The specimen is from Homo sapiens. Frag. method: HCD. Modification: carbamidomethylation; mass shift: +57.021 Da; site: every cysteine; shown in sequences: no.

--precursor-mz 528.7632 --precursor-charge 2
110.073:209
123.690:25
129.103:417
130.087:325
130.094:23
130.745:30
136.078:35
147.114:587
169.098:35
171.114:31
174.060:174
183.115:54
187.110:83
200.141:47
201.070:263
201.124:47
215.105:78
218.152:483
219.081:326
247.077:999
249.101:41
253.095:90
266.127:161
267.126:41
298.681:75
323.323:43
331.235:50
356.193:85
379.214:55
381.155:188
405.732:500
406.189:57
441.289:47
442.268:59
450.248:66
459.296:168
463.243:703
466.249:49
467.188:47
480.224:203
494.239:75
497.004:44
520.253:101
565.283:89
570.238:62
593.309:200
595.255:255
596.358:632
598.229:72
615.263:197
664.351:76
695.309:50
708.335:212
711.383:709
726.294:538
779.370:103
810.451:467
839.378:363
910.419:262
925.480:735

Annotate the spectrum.
immonium H 110.07; y1-H2O 129.10; y1-NH3 130.09; y1 147.11; internal-DV-CO 187.11; y2-H2O 200.14; y2-NH3 201.12; internal-DV 215.11; y2 218.15; a2 219.08; b2 247.08; internal-DH 253.10; internal-HQ 266.13; y5^2 298.68; y3 331.24; y6^2 356.19; internal-HQI 379.21; internal-DHQ 381.16; y7^2 405.73; y4-NH3 442.27; internal-HQIA 450.25; y4 459.30; y8^2 463.24; internal-VDHQ 480.22; internal-DHQI 494.24; parent-NH3^2 520.25; a5 570.24; y5 596.36; b5 598.23; y6 711.38; b6 726.29; y7 810.45; b7 839.38; b8 910.42; y8 925.48

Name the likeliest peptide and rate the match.
MDVDHQIAK
Assignment confidence: confident
Other possibilities: -

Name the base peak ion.
It is b2 at m/z 247.077: the first 2 residues (MD), charge 1+.

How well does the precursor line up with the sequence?
The calculated m/z is 528.7608, so the error is +4.6 ppm.